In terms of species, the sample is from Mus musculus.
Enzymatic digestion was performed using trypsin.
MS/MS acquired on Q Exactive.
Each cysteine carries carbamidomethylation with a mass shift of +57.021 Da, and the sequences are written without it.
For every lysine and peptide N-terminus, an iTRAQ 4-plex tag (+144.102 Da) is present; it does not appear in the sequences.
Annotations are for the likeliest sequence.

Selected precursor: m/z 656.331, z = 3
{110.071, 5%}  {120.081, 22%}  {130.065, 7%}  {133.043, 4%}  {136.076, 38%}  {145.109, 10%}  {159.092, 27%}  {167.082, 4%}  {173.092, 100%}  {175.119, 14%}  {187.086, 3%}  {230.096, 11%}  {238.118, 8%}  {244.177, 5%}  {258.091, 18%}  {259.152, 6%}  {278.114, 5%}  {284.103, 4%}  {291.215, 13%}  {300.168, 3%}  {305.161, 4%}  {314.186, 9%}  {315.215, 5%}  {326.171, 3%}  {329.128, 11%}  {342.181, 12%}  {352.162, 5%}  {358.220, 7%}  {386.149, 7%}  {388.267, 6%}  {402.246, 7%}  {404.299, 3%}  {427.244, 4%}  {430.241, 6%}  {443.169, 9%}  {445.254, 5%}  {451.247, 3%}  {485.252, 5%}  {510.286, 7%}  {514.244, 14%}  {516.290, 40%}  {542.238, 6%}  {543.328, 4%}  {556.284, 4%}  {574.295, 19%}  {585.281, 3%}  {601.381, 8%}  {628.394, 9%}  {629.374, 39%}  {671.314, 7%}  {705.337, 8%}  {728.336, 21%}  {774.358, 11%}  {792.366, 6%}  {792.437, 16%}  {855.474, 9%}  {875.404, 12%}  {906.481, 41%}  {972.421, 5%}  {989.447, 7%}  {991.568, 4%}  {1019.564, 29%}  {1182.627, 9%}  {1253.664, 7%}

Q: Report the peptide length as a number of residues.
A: The peptide is 18 residues long.

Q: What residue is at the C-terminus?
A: Glycine, written G.

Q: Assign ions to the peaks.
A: 173.092 -> y2 +PG, 402.246 -> b3 +SGL, 516.290 -> b4 +N, 629.374 -> b5 +I, 792.437 -> b6 +Y, 906.481 -> b7 +N, 1019.564 -> b8 +L, 1182.627 -> b9 +Y, 1253.664 -> b10 +A, 601.381 -> a5, 991.568 -> a8, 230.096 -> int. PC-CO, 258.091 -> int. PC, 278.114 -> int. YN, 329.128 -> int. APC, 386.149 -> int. PCAG, 443.169 -> int. PCAGG, 542.238 -> int. PCAGGV, 133.043 -> immonium C(cam), 136.076 -> immonium Y, 145.109 -> cleaved tag

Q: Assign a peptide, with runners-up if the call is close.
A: SGLNIYNLYAPCAGGVPG
Est. probability: 99%

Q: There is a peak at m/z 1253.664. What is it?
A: The signal at m/z 1253.664 corresponds to b10, namely the first 10 residues (SGLNIYNLYA), charge 1+.

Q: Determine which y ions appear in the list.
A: y2.

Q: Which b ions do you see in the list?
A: b3, b4, b5, b6, b7, b8, b9 and b10.